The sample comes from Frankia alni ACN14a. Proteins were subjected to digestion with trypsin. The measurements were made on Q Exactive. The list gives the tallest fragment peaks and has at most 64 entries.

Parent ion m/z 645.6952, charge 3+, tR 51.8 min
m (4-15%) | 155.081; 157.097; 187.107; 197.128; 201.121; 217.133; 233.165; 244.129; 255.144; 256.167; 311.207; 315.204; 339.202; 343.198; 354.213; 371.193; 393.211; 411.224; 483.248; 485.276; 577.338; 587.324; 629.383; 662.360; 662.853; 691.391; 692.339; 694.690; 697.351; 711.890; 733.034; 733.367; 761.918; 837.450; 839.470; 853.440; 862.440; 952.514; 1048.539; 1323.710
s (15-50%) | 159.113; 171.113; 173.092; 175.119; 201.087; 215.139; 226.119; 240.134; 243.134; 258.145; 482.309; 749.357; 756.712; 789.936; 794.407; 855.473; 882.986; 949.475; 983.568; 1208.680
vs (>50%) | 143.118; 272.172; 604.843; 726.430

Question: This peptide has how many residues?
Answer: Residues: 18.

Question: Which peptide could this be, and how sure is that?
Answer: GLSVGVVDPQKEPFPLPR [99%]

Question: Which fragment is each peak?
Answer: {"y2": 272.17, "y6": 726.43, "a2": 143.12, "y10²⁺": 604.84, "y14²⁺": 789.94, "b3-H2O": 240.13, "y10": 1208.68, "y4": 482.31, "internal SV-CO": 159.11, "b2": 171.11, "y7": 855.47, "b3": 258.15, "internal PQ": 226.12, "y1": 175.12, "y16²⁺": 882.99, "y8": 983.57, "internal PQK": 354.21, "y12²⁺": 711.89, "internal SV": 187.11, "y11": 1323.71, "internal SVG": 244.13, "y15²⁺": 839.47, "y2-NH3": 255.14, "y11²⁺": 662.36, "internal VG": 157.10, "b4-H2O": 339.20, "internal VGV": 256.17, "internal SVGV": 343.20, "internal VVDP": 411.22, "b10": 952.51, "internal GVVD": 371.19, "y5": 629.38, "internal LS": 201.12}

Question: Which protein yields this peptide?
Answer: 3-(3-hydroxy-phenyl)propionate hydroxylase, FAD/NAD(P)-binding (FRAAL2325, Q0RNB5), residues 48 to 65.

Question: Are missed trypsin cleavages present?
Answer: 1 found, after K11.

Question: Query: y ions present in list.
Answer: y1, y2, y4, y5, y6, y7, y8, y10, y11, y12, y14, y15 and y16.